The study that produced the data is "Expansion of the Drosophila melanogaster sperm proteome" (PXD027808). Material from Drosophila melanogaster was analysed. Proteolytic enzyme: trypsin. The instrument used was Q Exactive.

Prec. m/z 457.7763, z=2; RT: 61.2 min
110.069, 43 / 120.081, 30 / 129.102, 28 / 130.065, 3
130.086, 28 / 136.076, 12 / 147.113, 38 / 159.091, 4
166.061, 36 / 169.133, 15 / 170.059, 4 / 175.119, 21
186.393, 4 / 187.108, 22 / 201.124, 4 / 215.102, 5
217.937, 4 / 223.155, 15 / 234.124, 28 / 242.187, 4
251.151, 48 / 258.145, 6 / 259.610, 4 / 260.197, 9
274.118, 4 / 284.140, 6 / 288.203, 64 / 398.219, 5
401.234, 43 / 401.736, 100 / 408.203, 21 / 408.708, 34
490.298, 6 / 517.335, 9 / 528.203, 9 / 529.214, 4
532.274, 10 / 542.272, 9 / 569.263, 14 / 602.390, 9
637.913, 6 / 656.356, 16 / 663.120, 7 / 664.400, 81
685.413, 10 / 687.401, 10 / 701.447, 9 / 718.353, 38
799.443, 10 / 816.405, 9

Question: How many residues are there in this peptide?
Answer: Peptide length = 8 residues.

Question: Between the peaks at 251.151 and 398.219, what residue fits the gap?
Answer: The interval measures 147.068 and matches phenylalanine (F), residue mass 147.068.

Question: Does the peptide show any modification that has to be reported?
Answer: No, there is none to report.

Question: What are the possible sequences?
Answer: IHFSGLLK
ID confidence: firm

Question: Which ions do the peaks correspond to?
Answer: imm(H) 110.069; imm(F) 120.081; y1-18 129.102; y1-17 130.086; y1 147.113; a2 223.155; b4-18(2+) 234.124; y2-18 242.187; b2 251.151; int(SGL) 258.145; y2 260.197; b3 398.219; y7(2+) 401.234; y5 517.335; b5 542.272; y6 664.400

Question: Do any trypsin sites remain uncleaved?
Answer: No, none.